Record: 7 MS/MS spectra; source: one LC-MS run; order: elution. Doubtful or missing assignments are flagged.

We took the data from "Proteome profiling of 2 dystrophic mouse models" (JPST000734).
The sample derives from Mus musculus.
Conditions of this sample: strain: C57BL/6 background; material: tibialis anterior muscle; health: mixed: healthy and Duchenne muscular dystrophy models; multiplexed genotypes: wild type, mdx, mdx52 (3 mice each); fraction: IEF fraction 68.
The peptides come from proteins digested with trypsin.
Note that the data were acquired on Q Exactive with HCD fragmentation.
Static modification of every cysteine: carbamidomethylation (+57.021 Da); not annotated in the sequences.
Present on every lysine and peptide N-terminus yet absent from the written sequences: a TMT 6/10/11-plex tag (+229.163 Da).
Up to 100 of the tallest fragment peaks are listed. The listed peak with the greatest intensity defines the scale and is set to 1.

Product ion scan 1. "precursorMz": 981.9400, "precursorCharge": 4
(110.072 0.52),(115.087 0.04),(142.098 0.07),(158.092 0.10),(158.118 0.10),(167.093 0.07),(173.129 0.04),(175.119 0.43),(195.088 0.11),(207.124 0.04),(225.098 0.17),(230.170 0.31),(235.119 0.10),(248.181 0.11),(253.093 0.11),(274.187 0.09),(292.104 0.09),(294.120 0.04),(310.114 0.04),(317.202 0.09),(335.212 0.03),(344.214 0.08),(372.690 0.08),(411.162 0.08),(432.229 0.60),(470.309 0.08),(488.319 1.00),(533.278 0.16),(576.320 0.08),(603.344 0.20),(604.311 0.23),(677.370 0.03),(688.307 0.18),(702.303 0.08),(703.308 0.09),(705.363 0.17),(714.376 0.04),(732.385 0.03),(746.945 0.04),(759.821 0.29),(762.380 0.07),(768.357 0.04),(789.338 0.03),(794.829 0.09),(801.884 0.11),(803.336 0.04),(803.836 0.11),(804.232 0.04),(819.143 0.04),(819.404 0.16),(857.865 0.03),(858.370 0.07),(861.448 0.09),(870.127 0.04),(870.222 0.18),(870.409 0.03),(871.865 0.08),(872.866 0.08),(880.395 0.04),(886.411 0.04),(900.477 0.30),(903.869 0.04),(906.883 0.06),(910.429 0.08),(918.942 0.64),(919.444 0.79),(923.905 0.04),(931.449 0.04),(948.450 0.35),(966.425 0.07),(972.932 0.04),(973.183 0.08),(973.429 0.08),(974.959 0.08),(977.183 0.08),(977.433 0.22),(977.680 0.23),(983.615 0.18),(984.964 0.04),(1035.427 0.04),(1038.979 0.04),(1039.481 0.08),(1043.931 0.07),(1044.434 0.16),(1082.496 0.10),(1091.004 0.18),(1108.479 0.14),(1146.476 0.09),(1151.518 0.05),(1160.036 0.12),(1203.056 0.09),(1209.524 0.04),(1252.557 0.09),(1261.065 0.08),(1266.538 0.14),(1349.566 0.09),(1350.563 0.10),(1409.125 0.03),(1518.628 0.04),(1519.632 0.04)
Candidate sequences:
- SDTATGGECTGHDSHSQEPHGCSNQRPAEDLTVR with an M+2 precursor - 99%
Fragment matches:
- 175.119: y1
- 274.187: y2
- 488.319: y4
- 603.344: y5
- 732.385: y6
- 900.477: y8
- 801.884: y14^2+
- 870.409: y15^2+
- 918.942: y16^2+
- 1091.004: y19^2+
- 1203.056: y21^2+
- 886.411: y23^3+
- 317.202: b1
- 432.229: b2
- 533.278: b3
- 604.311: b4
- 705.363: b5
- 762.380: b6
- 819.404: b7
- 948.450: b8
- 1108.479: b9
- 1209.524: b10
- 1266.538: b11
- 702.303: b12^2+
- 1518.628: b13
- 759.821: b13^2+
- 803.336: b14^2+
- 871.865: b15^2+
- 1043.931: b18^2+
- 158.092: y1-17
- 470.309: y4-18
- 714.376: y6-18
- 910.429: y16-17^2+
- 974.959: y17-17^2+
- 1038.979: y18-17^2+
- 1082.496: y19-17^2+
- 1035.427: b18-17^2+
- 576.320: a4
- 677.370: a5
- 977.183: precursor-17^4+
- 167.093: int. GH-28
- 195.088: int. GH
- 207.124: int. PH-28
- 225.098: int. SH
- 235.119: int. PH
- 253.093: int. HD
- 310.114: int. GHD
- 411.162: int. TGHD
- 110.072: H immonium
- 230.170: intact tag
- 803.836: b14^2+ 13C
- 919.444: y16^2+ 13C
- 977.433: precursor-17^4+ 13C
- 977.680: precursor-17^4+ 13C2
- 1039.481: y18-17^2+ 13C
- 1044.434: b18^2+ 13C
- 1519.632: b13 13C

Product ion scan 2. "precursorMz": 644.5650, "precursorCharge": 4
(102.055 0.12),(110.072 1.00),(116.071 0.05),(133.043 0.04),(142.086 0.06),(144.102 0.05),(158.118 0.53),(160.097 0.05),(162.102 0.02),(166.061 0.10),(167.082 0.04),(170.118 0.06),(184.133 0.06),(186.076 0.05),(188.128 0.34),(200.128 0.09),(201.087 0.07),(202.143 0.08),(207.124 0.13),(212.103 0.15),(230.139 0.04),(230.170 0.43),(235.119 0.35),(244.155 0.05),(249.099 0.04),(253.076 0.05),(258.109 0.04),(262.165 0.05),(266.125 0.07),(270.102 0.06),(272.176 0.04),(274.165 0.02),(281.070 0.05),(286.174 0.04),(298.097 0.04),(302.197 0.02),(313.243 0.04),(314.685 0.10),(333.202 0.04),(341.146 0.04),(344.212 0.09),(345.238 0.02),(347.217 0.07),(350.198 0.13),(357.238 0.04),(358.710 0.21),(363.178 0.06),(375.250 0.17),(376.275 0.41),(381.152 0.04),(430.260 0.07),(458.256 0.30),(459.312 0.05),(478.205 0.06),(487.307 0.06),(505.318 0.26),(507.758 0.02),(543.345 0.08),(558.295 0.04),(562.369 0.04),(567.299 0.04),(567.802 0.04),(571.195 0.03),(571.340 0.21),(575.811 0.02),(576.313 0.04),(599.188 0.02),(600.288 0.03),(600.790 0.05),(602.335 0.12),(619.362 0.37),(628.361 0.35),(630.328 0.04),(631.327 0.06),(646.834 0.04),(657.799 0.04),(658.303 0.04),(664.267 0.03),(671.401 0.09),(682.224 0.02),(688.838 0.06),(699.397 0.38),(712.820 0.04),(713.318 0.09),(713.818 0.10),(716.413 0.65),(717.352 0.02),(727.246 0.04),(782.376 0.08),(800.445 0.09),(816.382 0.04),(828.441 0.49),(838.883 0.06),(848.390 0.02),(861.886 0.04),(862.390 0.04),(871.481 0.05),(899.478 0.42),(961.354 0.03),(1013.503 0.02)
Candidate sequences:
- NNLGAEAPHQN[Deamidated]GECHPNEK - 98%
Fragment matches:
- 376.275: y1
- 505.318: y2
- 619.362: y3
- 716.413: y4
- 358.710: y4^2+
- 1013.503: y6
- 600.288: y8^2+
- 657.799: y9^2+
- 838.883: y12^2+
- 344.212: b1
- 458.256: b2
- 571.340: b3
- 628.361: b4
- 699.397: b5
- 828.441: b6
- 899.478: b7
- 567.299: b9^2+
- 631.327: b10^2+
- 688.838: b11^2+
- 717.352: b12^2+
- 861.886: b14^2+
- 487.307: y2-18
- 244.155: y2-18^2+
- 602.335: y3-17
- 350.198: y4-17^2+
- 712.820: y10-18^2+
- 713.318: y10-17^2+
- 558.295: b9-18^2+
- 430.260: a2
- 543.345: a3
- 671.401: a5
- 800.445: a6
- 871.481: a7
- 201.087: int. AE
- 207.124: int. PH-28
- 212.103: int. PN
- 235.119: int. PH
- 258.109: int. GAE
- 266.125: int. HQ
- 270.102: int. CH-28
- 298.097: int. CH
- 341.146: int. PNE
- 363.178: int. PHQ
- 381.152: int. HQN[Deamidated]
- 478.205: int. PHQN[Deamidated]
- 664.267: int. PHQN[Deamidated]GE
- 102.055: E immonium
- 110.072: H immonium
- 133.043: C(cam) immonium
- 230.170: intact tag
- 567.802: b9^2+ 13C
- 658.303: y9^2+ 13C
- 713.818: y10-17^2+ 13C
- 862.390: b14^2+ 13C

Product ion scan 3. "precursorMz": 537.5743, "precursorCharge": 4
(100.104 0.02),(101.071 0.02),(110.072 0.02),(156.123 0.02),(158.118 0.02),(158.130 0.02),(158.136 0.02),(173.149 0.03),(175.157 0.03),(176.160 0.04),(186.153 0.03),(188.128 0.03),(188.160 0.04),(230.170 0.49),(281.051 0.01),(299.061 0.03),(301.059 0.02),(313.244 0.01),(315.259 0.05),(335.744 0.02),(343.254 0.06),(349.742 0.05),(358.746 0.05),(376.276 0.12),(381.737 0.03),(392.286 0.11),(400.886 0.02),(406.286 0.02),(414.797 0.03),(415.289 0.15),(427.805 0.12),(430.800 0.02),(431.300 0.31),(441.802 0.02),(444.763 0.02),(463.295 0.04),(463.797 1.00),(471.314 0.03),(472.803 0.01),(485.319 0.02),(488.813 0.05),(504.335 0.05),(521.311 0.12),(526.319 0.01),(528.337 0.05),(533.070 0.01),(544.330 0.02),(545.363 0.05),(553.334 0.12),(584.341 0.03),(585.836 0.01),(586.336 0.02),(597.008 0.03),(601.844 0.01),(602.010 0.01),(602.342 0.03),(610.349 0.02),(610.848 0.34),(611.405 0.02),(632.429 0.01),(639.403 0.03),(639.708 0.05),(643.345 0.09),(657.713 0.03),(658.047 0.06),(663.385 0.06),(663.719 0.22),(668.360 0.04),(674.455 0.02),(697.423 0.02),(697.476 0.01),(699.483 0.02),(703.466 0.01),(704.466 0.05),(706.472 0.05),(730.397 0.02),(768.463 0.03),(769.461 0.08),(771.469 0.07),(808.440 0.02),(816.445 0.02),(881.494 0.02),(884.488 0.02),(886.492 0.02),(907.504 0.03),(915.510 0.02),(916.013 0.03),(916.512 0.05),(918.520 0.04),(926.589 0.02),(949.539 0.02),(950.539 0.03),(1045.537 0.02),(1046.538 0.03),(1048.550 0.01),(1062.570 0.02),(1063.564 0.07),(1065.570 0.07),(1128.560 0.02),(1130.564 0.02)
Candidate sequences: no reliable match

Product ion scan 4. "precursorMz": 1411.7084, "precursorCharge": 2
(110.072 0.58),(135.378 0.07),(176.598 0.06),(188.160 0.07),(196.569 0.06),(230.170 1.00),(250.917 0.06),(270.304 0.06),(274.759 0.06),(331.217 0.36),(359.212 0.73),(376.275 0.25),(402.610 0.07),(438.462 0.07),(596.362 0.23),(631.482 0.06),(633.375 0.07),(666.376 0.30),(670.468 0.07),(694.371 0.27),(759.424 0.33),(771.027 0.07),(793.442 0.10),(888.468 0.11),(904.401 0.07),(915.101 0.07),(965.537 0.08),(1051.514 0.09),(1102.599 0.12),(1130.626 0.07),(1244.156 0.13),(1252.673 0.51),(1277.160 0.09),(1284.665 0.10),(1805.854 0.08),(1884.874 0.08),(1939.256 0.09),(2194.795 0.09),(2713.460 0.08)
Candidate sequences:
- EPTHVEESHSQQTTLEYGYK with an M+1 precursor - 90%
Fragment matches:
- 376.275: y1
- 596.362: y3
- 759.424: y4
- 888.468: y5
- 1102.599: y7
- 359.212: b1
- 694.371: b4
- 793.442: b5
- 331.217: a1
- 666.376: a4
- 110.072: H immonium
- 230.170: intact tag

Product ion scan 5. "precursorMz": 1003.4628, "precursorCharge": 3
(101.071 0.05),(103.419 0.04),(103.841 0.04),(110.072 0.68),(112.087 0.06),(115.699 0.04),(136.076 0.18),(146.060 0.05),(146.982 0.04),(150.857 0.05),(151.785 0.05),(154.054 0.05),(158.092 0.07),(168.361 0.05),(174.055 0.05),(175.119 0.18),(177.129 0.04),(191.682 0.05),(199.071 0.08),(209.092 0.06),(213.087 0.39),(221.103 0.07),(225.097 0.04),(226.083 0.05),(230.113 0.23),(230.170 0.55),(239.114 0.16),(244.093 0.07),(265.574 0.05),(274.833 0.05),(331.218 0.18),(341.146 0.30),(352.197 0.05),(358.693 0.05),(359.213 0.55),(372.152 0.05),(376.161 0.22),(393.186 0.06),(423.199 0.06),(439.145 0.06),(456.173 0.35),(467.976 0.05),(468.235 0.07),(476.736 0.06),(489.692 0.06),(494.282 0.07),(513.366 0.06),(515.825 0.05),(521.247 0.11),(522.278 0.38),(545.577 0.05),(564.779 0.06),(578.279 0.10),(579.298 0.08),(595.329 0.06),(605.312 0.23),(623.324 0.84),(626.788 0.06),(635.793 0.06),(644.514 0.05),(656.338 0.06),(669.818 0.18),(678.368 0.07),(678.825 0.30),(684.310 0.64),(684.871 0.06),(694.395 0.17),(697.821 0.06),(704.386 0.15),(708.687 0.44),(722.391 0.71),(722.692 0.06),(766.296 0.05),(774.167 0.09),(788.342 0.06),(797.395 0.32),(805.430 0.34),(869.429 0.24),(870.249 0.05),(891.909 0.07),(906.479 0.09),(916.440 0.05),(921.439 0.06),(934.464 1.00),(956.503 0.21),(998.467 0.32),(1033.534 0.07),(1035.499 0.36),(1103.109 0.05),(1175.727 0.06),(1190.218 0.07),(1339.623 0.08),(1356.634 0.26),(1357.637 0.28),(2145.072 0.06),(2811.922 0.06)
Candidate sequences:
- EYTVM[Oxidation]EPDQDGAAPSHTHIYQW[Dioxidation]R - 90%
Fragment matches:
- 175.119: y1
- 393.186: y2
- 521.247: y3
- 684.310: y4
- 797.395: y5
- 1035.499: y7
- 1356.634: y10
- 678.825: y10^2+
- 359.213: b1
- 522.278: b2
- 623.324: b3
- 722.391: b4
- 869.429: b5
- 998.467: b6
- 158.092: y1-17
- 376.161: y2-17
- 1339.623: y10-17
- 669.818: y10-18^2+
- 605.312: b3-18
- 704.386: b4-18
- 805.430: b5-64
- 331.218: a1
- 494.282: a2
- 595.329: a3
- 694.395: a4
- 213.087: int. PD
- 221.103: int. HT-18
- 225.097: int. SH
- 239.114: int. HT
- 244.093: int. DQ
- 341.146: int. PDQ
- 352.197: int. THI
- 372.152: int. QDGA
- 423.199: int. PSHT
- 456.173: int. PDQD
- 101.071: Q immonium
- 110.072: H immonium
- 112.087: R-17 immonium
- 136.076: Y immonium
- 230.170: intact tag
- 1357.637: y10 13C

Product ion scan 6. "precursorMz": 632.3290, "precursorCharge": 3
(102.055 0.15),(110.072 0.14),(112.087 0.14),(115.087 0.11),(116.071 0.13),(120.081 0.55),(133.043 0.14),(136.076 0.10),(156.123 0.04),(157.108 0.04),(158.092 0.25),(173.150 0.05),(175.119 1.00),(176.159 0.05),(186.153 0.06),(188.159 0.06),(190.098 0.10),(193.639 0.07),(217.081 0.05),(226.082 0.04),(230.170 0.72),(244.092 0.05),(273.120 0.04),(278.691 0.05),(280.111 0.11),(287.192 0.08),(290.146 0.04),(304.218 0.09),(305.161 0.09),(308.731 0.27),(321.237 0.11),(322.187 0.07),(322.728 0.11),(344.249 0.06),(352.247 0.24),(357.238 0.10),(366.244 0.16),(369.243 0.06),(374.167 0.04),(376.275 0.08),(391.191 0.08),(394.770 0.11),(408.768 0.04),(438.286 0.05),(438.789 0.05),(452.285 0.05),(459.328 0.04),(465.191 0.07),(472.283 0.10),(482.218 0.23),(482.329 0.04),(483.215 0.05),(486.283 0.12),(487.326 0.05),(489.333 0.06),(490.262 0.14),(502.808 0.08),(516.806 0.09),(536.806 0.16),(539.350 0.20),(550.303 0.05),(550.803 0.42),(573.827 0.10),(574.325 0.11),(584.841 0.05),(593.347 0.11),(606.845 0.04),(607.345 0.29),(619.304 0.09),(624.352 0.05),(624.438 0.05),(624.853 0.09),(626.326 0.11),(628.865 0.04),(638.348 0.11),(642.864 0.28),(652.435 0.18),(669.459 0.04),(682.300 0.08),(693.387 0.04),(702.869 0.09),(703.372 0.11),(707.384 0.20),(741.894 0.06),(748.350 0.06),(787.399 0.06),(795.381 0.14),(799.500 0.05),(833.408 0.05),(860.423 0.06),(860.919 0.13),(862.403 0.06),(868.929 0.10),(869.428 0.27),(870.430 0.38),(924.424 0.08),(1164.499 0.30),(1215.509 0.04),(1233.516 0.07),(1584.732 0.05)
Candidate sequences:
- GKSE[Dehydrated]EELAECFR - 40%
- GKSEE[Dehydrated]ELAECFR - 40%
- GKS[Dehydrated]EEELAECFR - 10%
Fragment matches under the best match:
- 175.119: y1
- 322.187: y2
- 482.218: y3
- 682.300: y5
- 795.381: y6
- 924.424: y7
- 1164.499: y9
- 287.192: b1
- 322.728: b2^2+
- 366.244: b3^2+
- 486.283: b5^2+
- 550.803: b6^2+
- 607.345: b7^2+
- 642.864: b8^2+
- 707.384: b9^2+
- 787.399: b10^2+
- 157.108: y1-18
- 158.092: y1-17
- 305.161: y2-17
- 465.191: y3-17
- 1233.516: y10-18
- 357.238: b3-18^2+
- 626.326: precursor-18^3+
- 102.055: E immonium
- 112.087: R-17 immonium
- 120.081: F immonium
- 133.043: C(cam) immonium
- 230.170: intact tag

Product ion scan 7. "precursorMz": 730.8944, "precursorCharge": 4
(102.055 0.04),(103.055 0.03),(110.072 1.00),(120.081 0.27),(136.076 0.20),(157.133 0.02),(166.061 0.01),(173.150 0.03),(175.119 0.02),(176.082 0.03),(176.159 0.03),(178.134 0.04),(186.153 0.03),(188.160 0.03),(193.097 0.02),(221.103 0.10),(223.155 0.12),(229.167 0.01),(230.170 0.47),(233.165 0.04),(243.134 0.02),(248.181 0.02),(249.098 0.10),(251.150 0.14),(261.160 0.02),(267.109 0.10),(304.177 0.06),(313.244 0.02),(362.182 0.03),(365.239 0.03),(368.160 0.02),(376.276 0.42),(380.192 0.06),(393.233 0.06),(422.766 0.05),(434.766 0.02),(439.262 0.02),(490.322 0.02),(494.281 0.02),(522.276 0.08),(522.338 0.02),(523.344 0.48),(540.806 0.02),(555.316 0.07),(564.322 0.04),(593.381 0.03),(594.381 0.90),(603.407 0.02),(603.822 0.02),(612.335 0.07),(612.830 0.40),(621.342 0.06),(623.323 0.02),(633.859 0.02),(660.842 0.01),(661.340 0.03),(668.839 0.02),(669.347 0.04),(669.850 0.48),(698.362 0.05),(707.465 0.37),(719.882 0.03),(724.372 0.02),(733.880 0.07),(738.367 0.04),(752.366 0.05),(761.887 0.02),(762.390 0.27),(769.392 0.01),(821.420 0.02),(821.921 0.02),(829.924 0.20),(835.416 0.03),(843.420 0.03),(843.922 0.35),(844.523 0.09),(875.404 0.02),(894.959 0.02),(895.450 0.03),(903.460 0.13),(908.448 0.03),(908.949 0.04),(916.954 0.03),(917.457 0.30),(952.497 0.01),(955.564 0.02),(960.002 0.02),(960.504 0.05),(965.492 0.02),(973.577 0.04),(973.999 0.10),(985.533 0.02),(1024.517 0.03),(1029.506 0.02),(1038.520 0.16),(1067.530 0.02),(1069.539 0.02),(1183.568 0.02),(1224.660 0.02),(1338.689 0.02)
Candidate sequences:
- YETEKNN[Deamidated]GAGYFLEHLAFK with an M+1 precursor - 60%
- YETEKN[Deamidated]NGAGYFLEHLAFK with an M+1 precursor - 30%
Fragment matches under the best match:
- 376.276: y1
- 523.344: y2
- 594.381: y3
- 707.465: y4
- 844.523: y5
- 422.766: y5^2+
- 393.233: b1
- 522.276: b2
- 623.323: b3
- 752.366: b4
- 555.316: b5^2+
- 612.335: b6^2+
- 1338.689: b7
- 669.850: b7^2+
- 698.362: b8^2+
- 733.880: b9^2+
- 762.390: b10^2+
- 843.922: b11^2+
- 917.457: b12^2+
- 973.999: b13^2+
- 1038.520: b14^2+
- 738.367: b15^3+
- 955.564: y6-18
- 603.822: b6-17^2+
- 660.842: b7-18^2+
- 661.340: b7-17^2+
- 835.416: b11-17^2+
- 908.448: b12-18^2+
- 908.949: b12-17^2+
- 965.492: b13-17^2+
- 1029.506: b14-18^2+
- 365.239: a1
- 494.281: a2
- 724.372: a4
- 223.155: int. HL-28
- 233.165: int. FL-28
- 243.134: int. LE
- 249.098: int. EH-18
- 251.150: int. HL
- 261.160: int. FL
- 267.109: int. EH
- 362.182: int. LEH-18
- 368.160: int. GYF
- 380.192: int. LEH
- 102.055: E immonium
- 110.072: H immonium
- 120.081: F immonium
- 136.076: Y immonium
- 230.170: intact tag